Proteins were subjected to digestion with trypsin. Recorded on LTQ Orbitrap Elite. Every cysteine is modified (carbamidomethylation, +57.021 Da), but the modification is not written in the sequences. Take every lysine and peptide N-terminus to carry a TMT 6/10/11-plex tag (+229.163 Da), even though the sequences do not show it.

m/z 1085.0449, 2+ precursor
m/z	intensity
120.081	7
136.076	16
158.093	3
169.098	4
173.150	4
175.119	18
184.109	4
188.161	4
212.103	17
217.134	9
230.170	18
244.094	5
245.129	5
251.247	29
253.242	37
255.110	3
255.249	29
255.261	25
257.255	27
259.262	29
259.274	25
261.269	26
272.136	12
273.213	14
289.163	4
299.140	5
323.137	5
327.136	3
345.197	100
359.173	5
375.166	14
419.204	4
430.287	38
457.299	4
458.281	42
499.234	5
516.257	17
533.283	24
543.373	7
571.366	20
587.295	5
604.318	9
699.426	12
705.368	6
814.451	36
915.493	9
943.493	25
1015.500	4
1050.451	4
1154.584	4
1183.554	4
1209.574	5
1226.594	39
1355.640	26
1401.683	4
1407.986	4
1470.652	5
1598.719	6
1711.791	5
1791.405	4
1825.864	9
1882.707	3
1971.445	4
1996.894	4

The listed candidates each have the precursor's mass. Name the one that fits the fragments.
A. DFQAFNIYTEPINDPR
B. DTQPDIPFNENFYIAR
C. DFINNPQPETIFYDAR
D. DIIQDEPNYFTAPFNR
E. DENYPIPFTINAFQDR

D (DIIQDEPNYFTAPFNR). Matched b and y fragment ions: 2 for A, 3 for B, 2 for C, 17 for D and 2 for E.

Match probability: 0.99
Peak labels: 120.081 -> imm F, 136.076 -> imm Y, 158.093 -> y1-NH3, 169.098 -> internal AP, 175.119 -> y1, 184.109 -> internal PN-CO, 212.103 -> internal PN, 217.134 -> internal PF-CO, 230.170 -> intact tag, 244.094 -> internal QD, 245.129 -> internal PF, 272.136 -> y2-NH3, 289.163 -> y2, 345.197 -> b1, 359.173 -> internal PFN, 375.166 -> internal PNY, 419.204 -> y3-NH3, 430.287 -> a2, 458.281 -> b2, 516.257 -> y4-NH3, 533.283 -> y4, 543.373 -> a3, 571.366 -> b3, 587.295 -> y5-NH3, 604.318 -> y5, 699.426 -> b4, 705.368 -> y6, 814.451 -> b5, 915.493 -> a6, 943.493 -> b6, 1015.500 -> y8, 1154.584 -> b8, 1209.574 -> y10-NH3, 1226.594 -> y10, 1355.640 -> y11, 1470.652 -> y12, 1598.719 -> y13